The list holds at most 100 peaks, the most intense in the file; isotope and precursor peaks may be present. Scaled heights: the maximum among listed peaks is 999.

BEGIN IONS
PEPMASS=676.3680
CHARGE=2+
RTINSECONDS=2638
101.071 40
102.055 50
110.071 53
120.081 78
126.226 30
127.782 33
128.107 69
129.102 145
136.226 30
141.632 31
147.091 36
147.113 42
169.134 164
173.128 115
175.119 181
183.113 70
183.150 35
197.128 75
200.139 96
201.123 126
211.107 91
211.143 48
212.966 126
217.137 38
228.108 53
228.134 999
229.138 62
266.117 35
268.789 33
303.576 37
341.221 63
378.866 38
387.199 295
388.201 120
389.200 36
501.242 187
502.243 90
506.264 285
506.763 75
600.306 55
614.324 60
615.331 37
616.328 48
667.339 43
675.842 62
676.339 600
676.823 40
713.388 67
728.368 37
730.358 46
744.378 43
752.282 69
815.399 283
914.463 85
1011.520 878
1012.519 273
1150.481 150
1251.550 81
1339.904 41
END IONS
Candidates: {"LNIPVSQVNPRD": "high"}
Mods: none; Chemical formula: C58H98N18O19; Theoretical neutral mass: 1350.7256 Da; Precursor error: -3.0 ppm; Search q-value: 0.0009; Stretches of unproven order: L1-N2, P10-D12
Annotated peaks: 228.134 -> b2 | 1011.520 -> y9 | 387.199 -> y3 | 506.264 -> y9 2+ | 815.399 -> y7 | 1012.519 -> y9 iso1 | 501.242 -> y4 | 169.134 -> internal-PV-CO | 388.201 -> y3 iso1 | 200.139 -> a2 | 211.107 -> b2-NH3 | 502.243 -> y4 iso1 | 914.463 -> y8 | 506.763 -> y9 2+ iso1 | 197.128 -> internal-PV | 341.221 -> b3 | 229.138 -> b2 iso1 | 600.306 -> y5 | 211.143 -> internal-IP | 101.071 -> immonium Q | 728.368 -> y6 | 389.200 -> y3 iso2 | 183.150 -> internal-IP-CO

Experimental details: Sample: Bos taurus. Experimental condition: strain: German Holstein; material: kidney cortex and medulla; medium: total mixed ration, 15% crude protein. Peptides were produced with trypsin as the protease. Data acquired on Q Exactive HF.